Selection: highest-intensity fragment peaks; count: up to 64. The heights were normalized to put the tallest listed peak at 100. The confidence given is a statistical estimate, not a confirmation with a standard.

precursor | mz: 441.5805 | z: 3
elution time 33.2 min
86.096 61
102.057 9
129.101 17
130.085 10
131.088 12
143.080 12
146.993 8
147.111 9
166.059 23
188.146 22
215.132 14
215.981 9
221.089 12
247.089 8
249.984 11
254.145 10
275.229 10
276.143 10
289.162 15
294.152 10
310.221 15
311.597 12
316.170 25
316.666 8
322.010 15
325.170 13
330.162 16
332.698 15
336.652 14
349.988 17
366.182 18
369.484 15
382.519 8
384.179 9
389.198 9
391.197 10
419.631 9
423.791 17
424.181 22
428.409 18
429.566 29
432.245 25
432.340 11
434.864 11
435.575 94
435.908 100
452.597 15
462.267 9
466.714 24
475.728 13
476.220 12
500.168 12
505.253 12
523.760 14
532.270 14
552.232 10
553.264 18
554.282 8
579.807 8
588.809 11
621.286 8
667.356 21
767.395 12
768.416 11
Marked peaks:
* 147.111 = y1
* 332.698 = y5(2+)
* 166.059 = b1
* 294.152 = b2
* 330.162 = b5(2+)
* 475.728 = b7(2+)
* 532.270 = b8(2+)
* 588.809 = b9(2+)
* 129.101 = y1-18
* 130.085 = y1-17
* 276.143 = b2-18
* 466.714 = b7-18(2+)
* 579.807 = b9-18(2+)
* 435.575 = prec-18(3+)
* 86.096 = immonium L/I
* 435.908 = prec-18(3+) iso1
Top candidate: (+27.99)-HKLDHYQILK - toss-up, 60%
Precursor neutral mass: 1321.720 Da

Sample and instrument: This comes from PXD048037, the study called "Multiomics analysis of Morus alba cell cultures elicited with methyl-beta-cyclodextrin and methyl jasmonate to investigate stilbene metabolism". The sample originates from Morus alba. The sample: material: suspension culture cells; extract: total protein, phenol extraction, tryptic digest; time: 48 h. Peptides were produced with trypsin as the protease. Precursors were fragmented using CID; instrument: 6550 iFunnel Q-TOF LC/MS.